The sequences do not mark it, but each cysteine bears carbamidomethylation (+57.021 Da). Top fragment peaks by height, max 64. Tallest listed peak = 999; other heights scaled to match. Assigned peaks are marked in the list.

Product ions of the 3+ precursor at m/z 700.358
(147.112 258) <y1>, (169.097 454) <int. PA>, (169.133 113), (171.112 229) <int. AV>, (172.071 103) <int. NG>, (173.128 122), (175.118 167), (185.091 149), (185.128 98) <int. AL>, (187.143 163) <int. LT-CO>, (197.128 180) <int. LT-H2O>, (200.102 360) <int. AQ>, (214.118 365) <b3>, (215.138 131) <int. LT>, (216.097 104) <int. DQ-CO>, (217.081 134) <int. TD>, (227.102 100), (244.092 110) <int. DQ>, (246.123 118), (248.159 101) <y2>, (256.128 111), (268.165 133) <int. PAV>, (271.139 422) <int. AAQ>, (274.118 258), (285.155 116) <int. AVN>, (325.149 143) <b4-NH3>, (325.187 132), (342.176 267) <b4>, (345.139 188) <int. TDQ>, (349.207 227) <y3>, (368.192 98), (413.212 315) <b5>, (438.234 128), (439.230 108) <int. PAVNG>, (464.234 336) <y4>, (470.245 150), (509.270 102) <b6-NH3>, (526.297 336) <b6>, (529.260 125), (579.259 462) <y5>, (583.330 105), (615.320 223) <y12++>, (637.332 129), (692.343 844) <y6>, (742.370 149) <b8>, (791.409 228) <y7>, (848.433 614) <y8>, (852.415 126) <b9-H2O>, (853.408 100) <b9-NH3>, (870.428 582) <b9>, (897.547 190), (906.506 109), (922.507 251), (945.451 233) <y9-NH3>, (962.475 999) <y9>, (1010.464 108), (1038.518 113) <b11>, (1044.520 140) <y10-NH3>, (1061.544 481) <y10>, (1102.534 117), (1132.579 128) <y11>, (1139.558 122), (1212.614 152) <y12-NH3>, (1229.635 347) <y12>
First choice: AAAQALTDQPAVNGVIDDTTK (high, 99%)
Monoisotopic mass: 2098.0542 Da
Explained intensity: 80%
Cleavages seen: 17 of 20
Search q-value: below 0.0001
Species: Sparus aurata
Order not shown by the fragments: T7-D8

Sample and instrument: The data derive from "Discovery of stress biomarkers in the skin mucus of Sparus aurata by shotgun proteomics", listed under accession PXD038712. The biological source of the sample is Sparus aurata. Experimental condition: material: skin mucus; treatment: hypoxia. Digestion: trypsin. MS instrument: Q Exactive.